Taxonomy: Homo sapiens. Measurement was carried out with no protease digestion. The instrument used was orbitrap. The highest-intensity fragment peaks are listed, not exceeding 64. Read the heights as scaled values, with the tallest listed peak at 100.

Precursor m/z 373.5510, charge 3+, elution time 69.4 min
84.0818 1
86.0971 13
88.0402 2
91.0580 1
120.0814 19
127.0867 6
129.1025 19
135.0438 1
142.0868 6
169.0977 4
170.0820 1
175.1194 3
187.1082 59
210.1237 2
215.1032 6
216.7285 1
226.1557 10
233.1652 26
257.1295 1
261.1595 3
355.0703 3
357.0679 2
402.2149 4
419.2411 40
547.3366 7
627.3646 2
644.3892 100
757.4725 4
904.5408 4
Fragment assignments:
* 84.0818 = Imm-K-17
* 86.0971 = Imm-L/I
* 88.0402 = a1
* 120.0814 = Imm-F
* 175.1194 = y1
* 187.1082 = a2
* 210.1237 = y3^2
* 215.1032 = b2
* 226.1557 = int(PK)
* 233.1652 = int(FI-28)
* 261.1595 = int(FI)
* 402.2149 = y3-17
* 419.2411 = y3
* 547.3366 = y4
* 627.3646 = y5-17
* 644.3892 = y5
* 757.4725 = y6
* 904.5408 = y7
Possible identities:
- DVFIPKPFR - 99%
Modified residues: none
Formula: C55H83N13O12
Calculated mass: 1117.6284 Da
Mass error: +2.5 ppm
Bond coverage: 6 of 8
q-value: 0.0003
Protein's organism: Homo sapiens
Neutral mass: 1117.631 Da
Residues whose order the peaks leave open: D1-V2, P7-F8